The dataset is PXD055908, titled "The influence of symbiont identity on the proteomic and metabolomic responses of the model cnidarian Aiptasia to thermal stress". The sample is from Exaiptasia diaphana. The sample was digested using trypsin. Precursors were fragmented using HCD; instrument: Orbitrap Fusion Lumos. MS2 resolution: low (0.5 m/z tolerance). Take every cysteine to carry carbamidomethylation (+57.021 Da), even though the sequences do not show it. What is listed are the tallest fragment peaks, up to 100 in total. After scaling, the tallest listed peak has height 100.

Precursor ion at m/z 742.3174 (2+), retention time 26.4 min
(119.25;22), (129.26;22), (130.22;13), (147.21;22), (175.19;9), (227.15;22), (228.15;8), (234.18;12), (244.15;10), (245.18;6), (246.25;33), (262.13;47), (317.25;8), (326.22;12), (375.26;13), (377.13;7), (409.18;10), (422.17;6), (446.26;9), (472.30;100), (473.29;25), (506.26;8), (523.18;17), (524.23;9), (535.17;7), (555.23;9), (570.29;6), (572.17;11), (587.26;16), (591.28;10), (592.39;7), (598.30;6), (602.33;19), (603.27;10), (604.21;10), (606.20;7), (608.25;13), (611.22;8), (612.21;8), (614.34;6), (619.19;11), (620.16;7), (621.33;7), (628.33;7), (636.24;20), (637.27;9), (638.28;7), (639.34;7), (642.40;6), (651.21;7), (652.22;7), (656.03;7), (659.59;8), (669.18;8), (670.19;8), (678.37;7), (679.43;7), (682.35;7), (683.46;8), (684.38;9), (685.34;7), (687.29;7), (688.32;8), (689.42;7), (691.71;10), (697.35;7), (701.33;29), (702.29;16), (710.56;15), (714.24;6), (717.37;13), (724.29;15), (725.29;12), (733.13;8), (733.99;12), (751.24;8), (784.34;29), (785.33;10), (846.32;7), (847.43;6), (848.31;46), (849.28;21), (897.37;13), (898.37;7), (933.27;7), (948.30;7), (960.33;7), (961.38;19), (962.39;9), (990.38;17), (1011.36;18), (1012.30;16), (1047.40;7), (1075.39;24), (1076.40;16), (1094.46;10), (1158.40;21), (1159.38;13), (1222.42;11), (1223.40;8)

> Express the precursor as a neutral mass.
Taking the proton mass 1.00728 off the m/z and then multiplying by 2 gives 1482.620 Da.

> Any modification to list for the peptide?
Reportable modification: yes; oxidation on M3 and oxidation on M6.

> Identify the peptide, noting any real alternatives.
TCM[+15.9949]NIM[+15.9949]NDPEVK (99%)

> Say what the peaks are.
{"y1": 147.21, "y2": 246.25, "y3": 375.26, "y4": 472.30, "y5": 587.26, "y6": 701.33, "y7": 848.31, "y8": 961.38, "y9": 1075.39, "y10": 1222.42, "b2": 262.13, "b3": 409.18, "b4": 523.18, "b5": 636.24, "b7": 897.37, "y5-NH3": 570.29, "b2-H2O": 244.15, "b4-NH3": 506.26, "b5-NH3": 619.19, "a5": 608.25, "y4 iso1": 473.29, "b5 iso1": 637.27, "y6 iso1": 702.29, "y7 iso1": 849.28, "b7 iso1": 898.37, "y8 iso1": 962.39, "y9 iso1": 1076.40, "y10 iso1": 1223.40}

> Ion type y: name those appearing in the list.
y1, y2, y3, y4, y5, y6, y7, y8, y9 and y10.